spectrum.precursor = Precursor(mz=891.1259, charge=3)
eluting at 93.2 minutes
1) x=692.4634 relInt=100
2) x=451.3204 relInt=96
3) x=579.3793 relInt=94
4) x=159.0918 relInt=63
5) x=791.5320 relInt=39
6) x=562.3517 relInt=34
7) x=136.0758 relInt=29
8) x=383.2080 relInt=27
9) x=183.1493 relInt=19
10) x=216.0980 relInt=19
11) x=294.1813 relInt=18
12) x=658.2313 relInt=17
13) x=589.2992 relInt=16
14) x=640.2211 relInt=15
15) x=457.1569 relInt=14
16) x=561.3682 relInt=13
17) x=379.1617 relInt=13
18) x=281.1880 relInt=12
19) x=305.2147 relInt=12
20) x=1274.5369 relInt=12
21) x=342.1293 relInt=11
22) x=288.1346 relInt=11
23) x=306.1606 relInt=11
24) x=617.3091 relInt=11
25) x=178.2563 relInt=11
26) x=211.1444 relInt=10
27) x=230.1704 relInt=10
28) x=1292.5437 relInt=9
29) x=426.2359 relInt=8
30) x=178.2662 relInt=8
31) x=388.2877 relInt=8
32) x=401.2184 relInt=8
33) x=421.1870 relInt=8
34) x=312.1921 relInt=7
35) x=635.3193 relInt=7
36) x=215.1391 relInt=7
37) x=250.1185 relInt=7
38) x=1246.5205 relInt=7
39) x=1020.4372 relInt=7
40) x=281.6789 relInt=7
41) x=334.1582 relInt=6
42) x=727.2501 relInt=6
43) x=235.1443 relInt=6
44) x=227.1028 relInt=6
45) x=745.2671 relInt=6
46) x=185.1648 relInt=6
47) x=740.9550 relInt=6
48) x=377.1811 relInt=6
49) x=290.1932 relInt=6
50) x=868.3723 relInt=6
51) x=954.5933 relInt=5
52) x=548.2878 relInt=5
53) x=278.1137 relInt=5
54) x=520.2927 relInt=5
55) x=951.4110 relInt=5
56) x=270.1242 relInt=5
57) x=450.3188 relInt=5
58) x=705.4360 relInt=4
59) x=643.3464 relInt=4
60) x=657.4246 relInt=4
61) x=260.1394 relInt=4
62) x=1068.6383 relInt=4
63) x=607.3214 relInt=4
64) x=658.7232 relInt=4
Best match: LTWFSPEDDGGSPITNYVIQK[TMTpro] (prob. 99%)
Mods: a TMTpro tag on K21; Formula: C116[13C]7H184N26[15N]2O38; Mass error: +2.1 ppm; Intensity explained: 84%; Cleavages seen: 11 of 20; Protein match: Titin (Ttn, A2ASS6); Location: 18424-18444; Organism: Mus musculus
Annotated peaks: 136.0758 imm. Y, 159.0918 imm. W, 183.1493 internal-PI-CO, 211.1444 internal-PI, 215.1391 b2, 216.0980 internal-TN, 227.1028 internal-PE, 250.1185 internal-NY-CO, 260.1394 internal-TW-CO, 270.1242 internal-TW-H2O, 278.1137 internal-NY, 281.6789 y2-NH3++, 288.1346 internal-TW, 290.1932 y2++, 294.1813 internal-PIT-H2O, 305.2147 whole tag, 306.1606 internal-WF-CO, 312.1921 internal-PIT, 334.1582 internal-WF, 342.1293 internal-PED, 377.1811 internal-NYV, 379.1617 internal-TNY, 383.2080 b3-H2O, 401.2184 b3, 421.1870 internal-WFS, 426.2359 internal-PITN, 451.3204 y1, 457.1569 internal-PEDD, 520.2927 a4, 548.2878 b4, 561.3682 y2-H2O, 562.3517 y2-NH3, 579.3793 y2, 589.2992 internal-PITNY, 607.3214 a5, 617.3091 b5-H2O, 635.3193 b5, 692.4634 y3, 791.5320 y4, 954.5933 y5, 1068.6383 y6, 1274.5369 b12-H2O, 1292.5437 b12

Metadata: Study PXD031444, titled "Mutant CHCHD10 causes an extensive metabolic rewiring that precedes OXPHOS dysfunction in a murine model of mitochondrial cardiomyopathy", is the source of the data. Sample species: Mus musculus. The sample: material: heart. Protease used: trypsin. The instrument in this experiment was Orbitrap Fusion Lumos; ions were fragmented by HCD.